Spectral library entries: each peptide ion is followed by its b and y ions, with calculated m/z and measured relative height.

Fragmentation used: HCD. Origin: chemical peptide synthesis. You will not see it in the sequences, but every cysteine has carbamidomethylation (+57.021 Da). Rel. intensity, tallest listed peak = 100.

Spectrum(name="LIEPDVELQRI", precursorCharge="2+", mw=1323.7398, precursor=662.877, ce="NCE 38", mz=np.array([132.102, 227.175, 288.203, 356.218, 416.262, 485.272, 529.346, 658.388, 757.457, 872.484, 969.536, 1098.579, 1211.663]), intensity=np.array([4, 43, 8, 4, 21, 6, 35, 40, 59, 34, 100, 31, 2]), ann=["y1", "b2", "y2", "b3", "y3", "y8++", "y4", "y5", "y6", "y7", "y8", "y9", "y10"])

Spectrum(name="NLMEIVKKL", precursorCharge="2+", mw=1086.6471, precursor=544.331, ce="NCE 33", mz=np.array([132.102, 228.134, 260.197, 359.175, 365.247, 388.292, 430.767, 478.784, 487.309, 488.217, 600.444, 601.301, 700.370, 729.487, 828.465, 860.527, 973.611]), intensity=np.array([9, 70, 38, 27, 2, 44, 19, 1, 8, 19, 25, 8, 2, 52, 2, 100, 3]), ann=["y1", "b2", "y2", "b3", "y6++", "y3", "y7++", "b8++", "y8++", "b4", "y5", "b5", "b6", "y6", "b7", "y7", "y8"])

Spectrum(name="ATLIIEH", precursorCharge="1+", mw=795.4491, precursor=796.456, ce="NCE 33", mz=np.array([156.077, 173.092, 285.119, 286.176, 398.203, 399.260, 511.287, 512.344]), intensity=np.array([100, 5, 53, 45, 53, 77, 15, 11]), ann=["y1", "b2", "y2", "b3", "y3", "b4", "y4", "b5"])

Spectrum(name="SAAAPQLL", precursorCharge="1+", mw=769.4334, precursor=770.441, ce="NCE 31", mz=np.array([132.102, 159.076, 230.114, 245.186, 301.151, 373.245, 398.203, 470.297, 526.262, 541.334, 639.346]), intensity=np.array([3, 5, 31, 3, 14, 6, 2, 100, 5, 7, 7]), ann=["y1", "b2", "b3", "y2", "b4", "y3", "b5", "y4", "b6", "y5", "b7"])

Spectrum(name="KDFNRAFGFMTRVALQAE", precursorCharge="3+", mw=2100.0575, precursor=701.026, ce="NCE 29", mz=np.array([148.060, 219.098, 244.129, 331.174, 347.156, 366.693, 440.227, 460.240, 468.738, 542.272, 658.316, 661.342, 732.379, 736.367, 785.901, 821.420, 855.941, 877.962, 887.495, 929.475, 941.991, 977.509, 986.989, 1018.535]), intensity=np.array([96, 59, 5, 3, 5, 3, 5, 3, 3, 12, 5, 4, 4, 6, 9, 24, 13, 71, 7, 14, 100, 36, 38, 5]), ann=["y1", "y2", "b2", "b5++", "y3", "b6++", "b7++", "y4", "b8++", "b9++", "b11++", "b5", "b6", "b12++", "b13++", "b14++", "y15++", "b15++", "y8", "y16++", "b16++", "b17++", "y17++", "y9"])

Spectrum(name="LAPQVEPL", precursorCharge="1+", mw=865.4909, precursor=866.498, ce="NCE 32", mz=np.array([132.102, 185.128, 229.155, 282.181, 358.197, 410.240, 457.266, 509.308, 638.351, 682.377]), intensity=np.array([24, 4, 92, 8, 12, 36, 4, 52, 60, 100]), ann=["y1", "b2", "y2", "b3", "y3", "b4", "y4", "b5", "b6", "y6"])